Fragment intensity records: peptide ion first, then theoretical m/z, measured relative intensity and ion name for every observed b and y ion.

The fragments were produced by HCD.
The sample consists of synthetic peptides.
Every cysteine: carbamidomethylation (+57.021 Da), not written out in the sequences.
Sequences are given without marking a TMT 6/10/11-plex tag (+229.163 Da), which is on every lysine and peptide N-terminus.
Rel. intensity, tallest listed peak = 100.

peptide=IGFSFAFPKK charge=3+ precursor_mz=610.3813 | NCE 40
343.254 [48](b1) 376.276 [59](y1) 400.276 [33](b2) 415.797 [64](y3^2+) 489.331 [32](y4^2+) 524.850 [16](y5^2+) 547.344 [33](b3) 598.384 [13](y6^2+) 634.376 [56](b4) 641.900 [20](y7^2+)
715.434 [9](y8^2+) 727.434 [9](b9^2+) 733.534 [12](y2) 743.945 [38](y9^2+) 781.445 [54](b5) 830.586 [100](y3) 852.482 [80](b6) 977.655 [31](y4) 999.550 [45](b7) 1048.692 [17](y5)
1195.760 [9](y6) 1282.792 [7](y7) 1486.882 [3](y9)

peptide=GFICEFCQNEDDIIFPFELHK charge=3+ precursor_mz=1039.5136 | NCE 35
257.171 [8](y2^2+) 287.192 [3](b1) 313.713 [3](y3^2+) 376.276 [46](y1) 378.234 [4](y4^2+) 434.260 [16](b2) 451.768 [6](y5^2+) 500.295 [29](y6^2+) 513.335 [58](y2) 547.344 [34](b3)
573.829 [15](y7^2+) 626.419 [28](y3) 630.371 [2](y8^2+) 707.375 [20](b4) 755.461 [16](y4) 836.417 [60](b5) 902.530 [18](y5) 983.486 [66](b6) 999.582 [100](y6) 1143.516 [36](b7)
1146.651 [44](y7) 1259.735 [20](y8) 1271.575 [27](b8) 1372.819 [3](y9) 1385.618 [9](b9) 1487.846 [2](y10) 1514.661 [4](b10) 1602.873 [3](y11) 1629.688 [4](b11) 1744.714 [26](b12)
1857.798 [6](b13) 1970.883 [3](b14)

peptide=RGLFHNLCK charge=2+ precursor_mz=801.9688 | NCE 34
376.276 [100](y1) 386.271 [51](b1) 420.756 [7](b5^2+) 443.293 [8](b2) 477.777 [21](b6^2+) 534.319 [7](b7^2+) 536.306 [64](y2) 556.377 [17](b3) 614.335 [5](b8^2+) 649.390 [42](y3)
703.445 [22](b4) 763.433 [61](y4) 840.504 [23](b5) 900.492 [49](y5) 954.547 [30](b6) 1047.561 [22](y6) 1067.631 [15](b7) 1160.645 [11](y7) 1217.666 [42](y8) 1227.662 [18](b8)